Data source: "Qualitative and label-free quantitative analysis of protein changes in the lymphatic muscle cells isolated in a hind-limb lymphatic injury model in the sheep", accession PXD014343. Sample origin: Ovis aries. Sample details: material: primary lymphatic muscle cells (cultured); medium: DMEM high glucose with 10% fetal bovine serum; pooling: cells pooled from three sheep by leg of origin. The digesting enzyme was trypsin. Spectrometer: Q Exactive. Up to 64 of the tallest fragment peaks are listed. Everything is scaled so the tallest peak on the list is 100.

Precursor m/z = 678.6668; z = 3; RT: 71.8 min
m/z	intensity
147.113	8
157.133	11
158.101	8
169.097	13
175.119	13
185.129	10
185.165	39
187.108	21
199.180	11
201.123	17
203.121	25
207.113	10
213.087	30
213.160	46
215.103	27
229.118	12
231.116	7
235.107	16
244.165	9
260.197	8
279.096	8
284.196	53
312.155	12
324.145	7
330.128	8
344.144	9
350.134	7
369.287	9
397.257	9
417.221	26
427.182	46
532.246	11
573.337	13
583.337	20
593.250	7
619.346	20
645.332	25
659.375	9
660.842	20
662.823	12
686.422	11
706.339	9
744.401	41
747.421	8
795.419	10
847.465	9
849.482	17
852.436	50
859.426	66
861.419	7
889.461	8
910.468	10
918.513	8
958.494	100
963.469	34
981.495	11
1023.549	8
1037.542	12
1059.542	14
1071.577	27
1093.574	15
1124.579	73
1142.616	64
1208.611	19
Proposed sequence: VDVDVPDVDVEGPDWHLK, probability 70% or VDIDAPDVDIQGPDWHLK selected as M+1, probability 20%
Different peptides fit this precursor.
Annotated peaks, assuming the first: 147.113 = y1, 187.108 = a2, 215.103 = b2, 260.197 = y2, 397.257 = y3, 583.337 = y4, 795.419 = y6, 852.436 = y7, 963.469 = y8-H2O, 981.495 = y8
Probable co-eluting peptide: LVAIVDVIDQNR, charge 2, m/z 677.89; its peaks: 175.119 = y1, 213.160 = b2, 284.196 = b3, 417.221 = y3, 532.246 = y4, 645.332 = y5, 744.401 = y6, 859.426 = y7, 958.494 = y8, 1071.577 = y9, 1142.616 = y10